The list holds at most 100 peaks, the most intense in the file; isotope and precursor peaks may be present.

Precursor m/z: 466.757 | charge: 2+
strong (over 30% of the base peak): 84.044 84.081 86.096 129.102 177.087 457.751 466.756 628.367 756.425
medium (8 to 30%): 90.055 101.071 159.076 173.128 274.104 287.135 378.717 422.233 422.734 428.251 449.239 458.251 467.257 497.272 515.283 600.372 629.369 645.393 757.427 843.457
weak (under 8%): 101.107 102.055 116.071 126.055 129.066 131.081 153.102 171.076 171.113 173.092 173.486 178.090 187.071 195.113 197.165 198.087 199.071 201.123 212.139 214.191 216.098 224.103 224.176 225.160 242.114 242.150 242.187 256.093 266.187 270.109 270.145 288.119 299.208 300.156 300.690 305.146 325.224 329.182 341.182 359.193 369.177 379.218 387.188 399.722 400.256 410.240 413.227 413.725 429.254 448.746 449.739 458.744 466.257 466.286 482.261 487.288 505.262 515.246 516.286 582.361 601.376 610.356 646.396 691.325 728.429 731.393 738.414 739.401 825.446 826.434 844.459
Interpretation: KLGESLQSA
Posterior probability: 0.99
Could also be: none found
Elemental formula: C39H69N11O15
Theoretical neutral mass: 931.4975 Da
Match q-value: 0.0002
Measured neutral mass: 931.499 Da
Peak annotations: 177.087: y2, 756.425: b7, 466.756: precursor^2+, 457.751: precursor-H2O^2+, 84.081: Imm-K-NH3, 86.096: Imm-L/I, 628.367: b6, 84.044: Imm-E-H2O, 467.257: precursor^2+ 13C, 101.071: Imm-Q, 757.427: b7 13C, 458.251: precursor-H2O^2+ 13C, 90.055: y1, 422.233: b8^2+, 515.283: b5, 159.076: y2-H2O, 843.457: b8, 378.717: b7^2+, 428.251: b4, 173.128: internal SL-CO, 629.369: b6 13C, 600.372: a6, 287.135: y3-H2O, 422.734: b8^2+ 13C, 497.272: b5-H2O, 274.104: internal GES, 413.227: b8-H2O^2+, 610.356: b6-H2O, 256.093: internal GES-H2O, 171.113: internal LG, 187.071: internal GE, 387.188: internal LGES, 305.146: y3, 739.401: b7-NH3, 242.187: b2, 201.123: internal SL, 738.414: b7-H2O, 844.459: b8 13C, 288.119: y3-NH3, 329.182: internal SLQ, 178.090: y2 13C, 413.725: b8-H2O^2+ 13C, 410.240: b4-H2O, 379.218: b7^2+ 13C, 516.286: b5 13C, 505.262: y5, 825.446: b8-H2O, 487.288: a5, 826.434: b8-NH3, 242.150: internal LQ, 198.087: internal QS-H2O, 102.055: Imm-E, 691.325: y7, 224.176: b2-H2O, 300.156: internal LGE, 214.191: a2, 299.208: b3, 728.429: a7, 216.098: internal QS, 400.256: a4, 101.107: a1, 601.376: a6 13C, 225.160: b2-NH3, 429.254: b4 13C

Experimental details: The sample under study is from Homo sapiens. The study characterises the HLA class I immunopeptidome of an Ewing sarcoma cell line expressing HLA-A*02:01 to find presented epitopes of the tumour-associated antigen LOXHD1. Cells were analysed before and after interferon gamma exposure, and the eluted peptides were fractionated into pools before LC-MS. The sample: run type: fraction series; strain: SK-N-MC expressing HLA-A*02:01; material: cells; health: Ewing sarcoma; treatment: interferon gamma; dose: 100 IU/mL; time: 24 h; extract: HLA class I peptides (bb7.2 immunoprecipitation); fraction: 1. No digest: the peptides were measured without adding a protease. Acquisition details: instrument Orbitrap Fusion, fragmentation HCD.